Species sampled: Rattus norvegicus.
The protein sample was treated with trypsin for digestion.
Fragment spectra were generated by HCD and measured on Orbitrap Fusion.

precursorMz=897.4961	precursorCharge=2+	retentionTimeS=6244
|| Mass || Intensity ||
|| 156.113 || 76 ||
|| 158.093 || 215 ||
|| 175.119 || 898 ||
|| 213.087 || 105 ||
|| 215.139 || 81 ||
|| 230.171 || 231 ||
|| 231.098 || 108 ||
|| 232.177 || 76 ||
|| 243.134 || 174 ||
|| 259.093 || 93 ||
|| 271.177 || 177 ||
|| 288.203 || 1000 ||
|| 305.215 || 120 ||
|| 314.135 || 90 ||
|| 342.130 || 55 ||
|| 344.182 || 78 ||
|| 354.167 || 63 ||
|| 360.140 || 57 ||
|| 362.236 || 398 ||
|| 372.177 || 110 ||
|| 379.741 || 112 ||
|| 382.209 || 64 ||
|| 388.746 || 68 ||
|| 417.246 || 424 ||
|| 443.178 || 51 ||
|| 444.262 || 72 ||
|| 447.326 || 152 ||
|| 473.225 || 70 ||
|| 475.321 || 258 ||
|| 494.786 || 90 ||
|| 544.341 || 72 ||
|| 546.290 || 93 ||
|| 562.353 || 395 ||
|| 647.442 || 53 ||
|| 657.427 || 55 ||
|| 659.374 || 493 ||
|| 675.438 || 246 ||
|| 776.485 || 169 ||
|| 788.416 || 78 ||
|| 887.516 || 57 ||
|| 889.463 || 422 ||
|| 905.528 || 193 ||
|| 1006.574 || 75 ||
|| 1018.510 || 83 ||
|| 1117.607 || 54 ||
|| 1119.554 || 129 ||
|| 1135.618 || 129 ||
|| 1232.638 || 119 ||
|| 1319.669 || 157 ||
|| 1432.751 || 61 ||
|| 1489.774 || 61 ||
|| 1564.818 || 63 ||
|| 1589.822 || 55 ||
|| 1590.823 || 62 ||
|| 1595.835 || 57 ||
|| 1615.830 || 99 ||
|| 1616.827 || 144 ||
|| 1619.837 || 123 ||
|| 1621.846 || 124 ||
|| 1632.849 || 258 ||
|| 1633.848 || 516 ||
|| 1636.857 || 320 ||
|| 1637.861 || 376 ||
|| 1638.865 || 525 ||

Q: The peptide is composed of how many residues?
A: The peptide has 13 residues.

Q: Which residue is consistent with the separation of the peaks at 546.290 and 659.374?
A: The residue mass of leucine or isoleucine (L/I) is 113.084, which matches the gap of 113.084.

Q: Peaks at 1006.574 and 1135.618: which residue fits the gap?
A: The gap is 129.044, which matches glutamate (E), residue mass 129.043.

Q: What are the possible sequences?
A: (+304.21)-GLSLTETELEELR
Probability: 99%

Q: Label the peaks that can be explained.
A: {"175.12": "y(1) +R", "288.20": "y(2) +L", "417.25": "y(3) +E", "546.29": "y(4) +E", "659.37": "y(5) +L", "788.42": "y(6) +E", "889.46": "y(7) +T", "1018.51": "y(8) +E", "1119.55": "y(9) +T", "1232.64": "y(10) +L", "1319.67": "y(11) +S", "1432.75": "y(12) +L", "362.24": "b(1) +(+304.21)-G", "475.32": "b(2) +L", "562.35": "b(3) +S", "675.44": "b(4) +L", "776.49": "b(5) +T", "905.53": "b(6) +E", "1006.57": "b(7) +T", "1135.62": "b(8) +E", "158.09": "y(1)-NH3", "271.18": "y(2)-NH3", "544.34": "b(3)-H2O", "657.43": "b(4)-H2O", "887.52": "b(6)-H2O", "1117.61": "b(8)-H2O", "447.33": "a(2)", "647.44": "a(4)", "213.09": "int. TE-H2O", "215.14": "int. LT", "231.10": "int. TE", "243.13": "int. EL", "259.09": "int. EE", "342.13": "int. ETE-H2O", "344.18": "int. LTE", "354.17": "int. ELE-H2O", "360.14": "int. ETE", "372.18": "int. ELE", "473.23": "int. ETEL", "305.22": "cleaved tag"}

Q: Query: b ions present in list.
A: b1, b2, b3, b4, b5, b6, b7 and b8.

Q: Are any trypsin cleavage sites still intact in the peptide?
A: Zero.

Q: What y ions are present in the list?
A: y1, y2, y3, y4, y5, y6, y7, y8, y9, y10, y11 and y12.